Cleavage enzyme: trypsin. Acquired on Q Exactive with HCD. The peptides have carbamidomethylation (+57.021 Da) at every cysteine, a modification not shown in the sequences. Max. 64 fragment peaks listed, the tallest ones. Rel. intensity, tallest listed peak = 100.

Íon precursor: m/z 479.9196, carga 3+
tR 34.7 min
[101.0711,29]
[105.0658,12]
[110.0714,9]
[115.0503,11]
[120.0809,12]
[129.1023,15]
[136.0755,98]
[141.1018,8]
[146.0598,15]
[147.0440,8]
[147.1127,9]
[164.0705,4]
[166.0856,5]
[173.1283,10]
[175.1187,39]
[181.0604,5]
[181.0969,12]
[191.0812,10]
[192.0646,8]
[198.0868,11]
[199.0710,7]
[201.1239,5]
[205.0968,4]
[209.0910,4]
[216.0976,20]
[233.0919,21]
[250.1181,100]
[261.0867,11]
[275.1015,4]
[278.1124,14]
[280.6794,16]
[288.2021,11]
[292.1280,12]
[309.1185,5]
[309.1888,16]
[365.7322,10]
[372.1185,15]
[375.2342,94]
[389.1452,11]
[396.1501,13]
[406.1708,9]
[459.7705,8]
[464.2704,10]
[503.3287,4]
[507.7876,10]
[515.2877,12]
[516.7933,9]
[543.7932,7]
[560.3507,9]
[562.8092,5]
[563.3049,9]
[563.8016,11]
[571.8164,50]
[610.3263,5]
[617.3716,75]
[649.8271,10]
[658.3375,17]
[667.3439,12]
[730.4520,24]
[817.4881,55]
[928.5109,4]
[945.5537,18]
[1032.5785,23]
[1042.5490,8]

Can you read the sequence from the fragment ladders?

The precursor at m/z 479.9196, charge 3+, has a neutral mass of 1436.737 Da.

y-ion ladder, read starting at the C-terminus, from H2O plus a proton (19.018):
y1 175.1187: +156.1009 = R
y2 288.2021: +113.0834 = L/I
y3 375.2342: +87.0321 = S
y? 617.3716: +242.1374 = a mass that would fit E + L/I, or K + N
y? 730.4520: +113.0804 = L/I
y? 817.4881: +87.0361 = S
y? 945.5537: +128.0656 = Q
y? 1032.5785: +87.0248 = S
Taking the last y ion from MH+ leaves 405.17 = a gap, not read here

b series | from N-terminus | start H+ (1.007):
b2 278.1124: +277.1051 = a mass that would fit N + Y
b3 406.1708: +128.0584 = Q

The steps fix [277.1051]QSQSL[242.1374]SLR, where a mass stands for residues that they leave open. Mass does not tell L from I, so L stands for either.

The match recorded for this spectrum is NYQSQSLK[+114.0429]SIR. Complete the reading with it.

Gap 277.1051 -> NY (277.106)
Gap 242.1374 -> K[+114.0429] (242.138)
The whole peptide comes to 1436.737 Da, against 1436.737 measured.

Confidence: 99%
Fragment annotation:
101.0711  imm Q
136.0755  imm Y
173.1283  internal-SL-CO
175.1187  y1
198.0868  internal-QS-H2O
201.1239  internal-SL
216.0976  internal-QS
250.1181  a2
261.0867  b2-NH3
278.1124  b2
288.2021  y2
292.1280  internal-YQ
309.1888  y4++
365.7322  y5++
375.2342  y3
389.1452  b3-NH3
406.1708  b3
464.2704  y7-H2O++
507.7876  y8-H2O++
516.7933  y8++
571.8164  y9-H2O++
617.3716  y4
730.4520  y5
817.4881  y6
928.5109  y7-NH3
945.5537  y7
1032.5785  y8